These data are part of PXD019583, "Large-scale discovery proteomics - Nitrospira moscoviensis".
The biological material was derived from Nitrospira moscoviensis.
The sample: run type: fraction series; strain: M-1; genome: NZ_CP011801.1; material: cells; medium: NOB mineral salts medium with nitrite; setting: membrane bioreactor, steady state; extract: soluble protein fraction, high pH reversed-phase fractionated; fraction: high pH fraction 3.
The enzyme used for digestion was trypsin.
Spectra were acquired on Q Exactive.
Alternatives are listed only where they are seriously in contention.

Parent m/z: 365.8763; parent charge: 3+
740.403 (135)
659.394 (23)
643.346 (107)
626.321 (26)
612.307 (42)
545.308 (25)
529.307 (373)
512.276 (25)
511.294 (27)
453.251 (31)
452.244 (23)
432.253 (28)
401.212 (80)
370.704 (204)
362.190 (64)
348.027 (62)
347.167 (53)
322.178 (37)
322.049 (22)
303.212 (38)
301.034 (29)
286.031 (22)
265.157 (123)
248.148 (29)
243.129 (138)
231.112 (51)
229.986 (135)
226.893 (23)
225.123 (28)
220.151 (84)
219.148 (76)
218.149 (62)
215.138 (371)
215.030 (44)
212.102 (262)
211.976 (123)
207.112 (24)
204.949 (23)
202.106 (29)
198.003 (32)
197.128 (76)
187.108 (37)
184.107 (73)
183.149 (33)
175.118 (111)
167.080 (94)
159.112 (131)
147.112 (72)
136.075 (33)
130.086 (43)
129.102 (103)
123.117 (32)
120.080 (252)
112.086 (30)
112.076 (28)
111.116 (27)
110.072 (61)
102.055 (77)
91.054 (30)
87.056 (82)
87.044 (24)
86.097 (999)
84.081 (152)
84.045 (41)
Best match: LELPNPERK (confidence 99%)
Elemental formula: C48H82N14O15 | Precursor mass error: -1.2 ppm | Share of listed intensity explained: 63% | Bonds covered: 7 of 8 | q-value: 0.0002 | Protein: Putative Heavy metal efflux system, membrane fusion protein (NITMOv2_2615, A0A0K2GDK0) | Residues: 345-353
Matched peaks: 86.097 [imm(L/I)] | 529.307 [y4+] | 215.138 [a2+] | 212.102 [internal PN] | 370.704 [y6++] | 84.081 [imm(K-NH3)] | 243.129 [b2+] | 740.403 [y6+] | 265.157 [y4++] | 643.346 [y5+] | 129.102 [y1-H2O+] | 87.056 [imm(N)] | 102.055 [imm(E)] | 184.107 [internal PN-CO] | 147.112 [y1+] | 362.190 [y6-NH3++] | 130.086 [y1-NH3+] | 84.045 [imm(E-H2O)] | 303.212 [y2+] | 322.178 [y5++] | 112.086 [imm(R-NH3)] | 225.123 [b2-H2O+] | 432.253 [y3+] | 511.294 [y4-H2O+] | 626.321 [y5-NH3+] | 512.276 [y4-NH3+]